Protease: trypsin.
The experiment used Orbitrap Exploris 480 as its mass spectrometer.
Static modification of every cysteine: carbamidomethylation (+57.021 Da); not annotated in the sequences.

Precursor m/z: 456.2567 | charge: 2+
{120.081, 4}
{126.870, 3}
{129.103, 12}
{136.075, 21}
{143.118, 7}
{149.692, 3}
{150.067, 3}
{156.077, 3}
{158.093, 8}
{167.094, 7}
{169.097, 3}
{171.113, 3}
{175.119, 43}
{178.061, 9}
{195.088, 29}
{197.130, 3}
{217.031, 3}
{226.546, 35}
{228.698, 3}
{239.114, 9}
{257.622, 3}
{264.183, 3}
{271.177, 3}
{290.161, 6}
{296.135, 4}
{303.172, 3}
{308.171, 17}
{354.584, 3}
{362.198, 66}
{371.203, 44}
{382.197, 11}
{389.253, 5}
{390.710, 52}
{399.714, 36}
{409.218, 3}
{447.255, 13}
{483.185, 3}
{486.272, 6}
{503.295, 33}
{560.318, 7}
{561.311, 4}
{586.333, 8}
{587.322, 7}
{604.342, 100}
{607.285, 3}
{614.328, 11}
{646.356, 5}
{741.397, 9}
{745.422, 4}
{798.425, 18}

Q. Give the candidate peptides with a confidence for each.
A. LGHTNTLR
Confidence: near certain
Competing matches: none found

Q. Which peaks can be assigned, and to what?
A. 143.12 -> a2; 158.09 -> y1-NH3; 167.09 -> internal-GH-CO; 171.11 -> b2; 175.12 -> y1; 195.09 -> internal-GH; 239.11 -> internal-HT; 271.18 -> y2-NH3; 290.16 -> b3-H2O; 296.14 -> internal-GHT; 308.17 -> b3; 362.20 -> y6-H2O++; 371.20 -> y6++; 389.25 -> y3; 390.71 -> y7-H2O++; 399.71 -> y7++; 409.22 -> b4; 447.26 -> p-H2O++; 486.27 -> y4-NH3; 503.30 -> y4; 586.33 -> y5-H2O; 587.32 -> y5-NH3; 604.34 -> y5; 607.29 -> b6-NH3; 741.40 -> y6; 798.43 -> y7